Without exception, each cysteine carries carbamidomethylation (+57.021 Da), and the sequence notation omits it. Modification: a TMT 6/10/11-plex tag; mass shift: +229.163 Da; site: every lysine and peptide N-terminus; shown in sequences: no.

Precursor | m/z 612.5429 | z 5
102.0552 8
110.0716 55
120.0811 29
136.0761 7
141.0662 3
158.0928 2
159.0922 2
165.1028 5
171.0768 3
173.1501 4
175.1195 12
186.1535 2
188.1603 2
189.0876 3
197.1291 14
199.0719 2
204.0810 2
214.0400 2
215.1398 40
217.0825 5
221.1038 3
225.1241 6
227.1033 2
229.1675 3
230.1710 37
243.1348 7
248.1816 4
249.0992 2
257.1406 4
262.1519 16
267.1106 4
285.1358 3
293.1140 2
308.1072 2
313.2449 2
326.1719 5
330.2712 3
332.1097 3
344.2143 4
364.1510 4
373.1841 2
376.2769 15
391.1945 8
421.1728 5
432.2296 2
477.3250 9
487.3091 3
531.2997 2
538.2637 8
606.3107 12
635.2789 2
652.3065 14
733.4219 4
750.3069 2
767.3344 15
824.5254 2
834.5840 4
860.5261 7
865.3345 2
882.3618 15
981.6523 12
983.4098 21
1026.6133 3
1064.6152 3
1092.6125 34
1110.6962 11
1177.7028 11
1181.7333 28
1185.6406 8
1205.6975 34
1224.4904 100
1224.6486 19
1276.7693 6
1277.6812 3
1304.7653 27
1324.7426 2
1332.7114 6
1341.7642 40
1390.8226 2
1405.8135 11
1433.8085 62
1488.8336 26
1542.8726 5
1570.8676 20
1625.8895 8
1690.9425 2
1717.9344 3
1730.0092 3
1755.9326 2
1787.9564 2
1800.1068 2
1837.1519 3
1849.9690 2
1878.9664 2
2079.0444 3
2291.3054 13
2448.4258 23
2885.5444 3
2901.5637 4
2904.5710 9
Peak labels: 102.0552 -> imm. E, 110.0716 -> imm. H, 120.0811 -> imm. F, 230.1710 -> whole tag, 249.0992 -> int. EH-H2O, 257.1406 -> int. HF-CO, 267.1106 -> int. EH, 285.1358 -> int. HF, 308.1072 -> int. FC, 344.2143 -> b1, 376.2769 -> y1, 477.3250 -> y2, 487.3091 -> int. EK, 606.3107 -> b3, 834.5840 -> y3, 981.6523 -> y4, 1064.6152 -> a5, 1092.6125 -> b5, 1110.6962 -> y5, 1177.7028 -> a6, 1181.7333 -> y6, 1205.6975 -> b6, 1276.7693 -> a7, 1304.7653 -> b7, 1324.7426 -> y7-NH3, 1341.7642 -> y7, 1405.8135 -> a8, 1433.8085 -> b8, 1488.8336 -> y8, 1542.8726 -> a9, 1570.8676 -> b9, 1625.8895 -> y9, 1717.9344 -> b10
Ranked matches:
  NFDEKLVEHFCAEFKTK	high
PTMs: only the fixed ones
Mass error: +0.4 ppm
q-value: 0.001
Species: Homo sapiens
Neutral mass: 3057.678 Da

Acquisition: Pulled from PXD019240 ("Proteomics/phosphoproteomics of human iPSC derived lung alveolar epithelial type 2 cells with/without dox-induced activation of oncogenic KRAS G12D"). The sample was sourced from Homo sapiens. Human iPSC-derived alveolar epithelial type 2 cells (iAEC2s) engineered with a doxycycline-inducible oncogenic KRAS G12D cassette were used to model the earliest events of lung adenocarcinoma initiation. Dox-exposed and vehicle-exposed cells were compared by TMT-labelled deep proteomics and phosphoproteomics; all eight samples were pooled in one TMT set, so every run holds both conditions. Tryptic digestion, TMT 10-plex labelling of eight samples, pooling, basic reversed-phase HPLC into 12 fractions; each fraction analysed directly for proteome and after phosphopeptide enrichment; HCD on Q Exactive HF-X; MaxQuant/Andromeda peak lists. Proteins were digested with trypsin. What were the spectra measured on? Q Exactive HF-X. Fragment peaks have been charge-reduced to 1+ wherever their charge could be determined.